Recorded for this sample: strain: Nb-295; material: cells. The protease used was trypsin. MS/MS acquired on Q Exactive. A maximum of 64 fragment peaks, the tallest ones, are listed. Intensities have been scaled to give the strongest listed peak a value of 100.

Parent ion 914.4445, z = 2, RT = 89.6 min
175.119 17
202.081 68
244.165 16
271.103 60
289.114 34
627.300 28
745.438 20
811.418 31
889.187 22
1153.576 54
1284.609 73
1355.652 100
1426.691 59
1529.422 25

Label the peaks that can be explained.
y1 +R at 175.12 | y4 +WHE at 627.30 | y6 +AL at 811.42 | y9 +ENV at 1153.58 | y10 +M at 1284.61 | y11 +A at 1355.65 | y12 +A at 1426.69 | b2 +SN at 202.08 | b3 +S at 289.11 | b3-18 at 271.10

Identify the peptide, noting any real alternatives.
* SNSLAAMENVALWHER - 0.99

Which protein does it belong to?
Adenylosuccinate lyase (purB, A0A0K2G9V1, Nitrospira moscoviensis), residues 292 to 307 (shared; other genes: 1).

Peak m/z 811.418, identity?
m/z 811.418 is assigned as y6, that is, the last 6 residues (ALWHER), charge 1+.

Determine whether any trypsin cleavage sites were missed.
No.

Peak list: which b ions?
b2 and b3.